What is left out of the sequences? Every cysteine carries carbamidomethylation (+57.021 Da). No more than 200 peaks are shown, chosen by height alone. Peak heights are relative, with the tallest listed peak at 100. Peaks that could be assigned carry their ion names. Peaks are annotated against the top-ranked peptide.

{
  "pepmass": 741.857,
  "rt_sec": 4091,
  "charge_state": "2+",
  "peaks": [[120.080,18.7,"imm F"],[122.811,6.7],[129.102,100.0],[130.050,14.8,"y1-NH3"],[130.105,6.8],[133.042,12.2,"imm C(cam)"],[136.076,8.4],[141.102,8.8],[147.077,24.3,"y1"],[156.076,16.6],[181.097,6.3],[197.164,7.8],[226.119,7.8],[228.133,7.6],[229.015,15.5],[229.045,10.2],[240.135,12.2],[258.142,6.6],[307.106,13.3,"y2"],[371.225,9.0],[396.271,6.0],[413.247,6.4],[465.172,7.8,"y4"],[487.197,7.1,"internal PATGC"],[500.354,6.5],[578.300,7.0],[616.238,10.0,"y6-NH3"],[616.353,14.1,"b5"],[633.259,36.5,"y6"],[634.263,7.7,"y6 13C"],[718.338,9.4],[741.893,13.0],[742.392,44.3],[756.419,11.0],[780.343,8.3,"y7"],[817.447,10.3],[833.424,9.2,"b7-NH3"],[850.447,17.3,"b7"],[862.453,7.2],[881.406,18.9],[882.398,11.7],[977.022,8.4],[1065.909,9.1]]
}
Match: M[Oxidation]KLNISFPATGCQ
Probability: 0.99
PTMs: oxidation on M1
Formula: C63H103N17O20S2
Intensity explained: 33%
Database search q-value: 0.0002
Source protein: Small ribosomal subunit protein eS6 (RPS6, P62753)
Location: 1-13
Taxon: Homo sapiens
Precursor neutral mass: 1481.699 Da

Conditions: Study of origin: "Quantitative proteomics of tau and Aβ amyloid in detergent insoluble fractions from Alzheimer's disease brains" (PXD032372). Material from Homo sapiens was analysed. Sample conditions: material: frontal cortex; clinical group: Alzheimer's disease. The protease here was Lys-N. Instrument = Orbitrap Eclipse; fragmentation = HCD.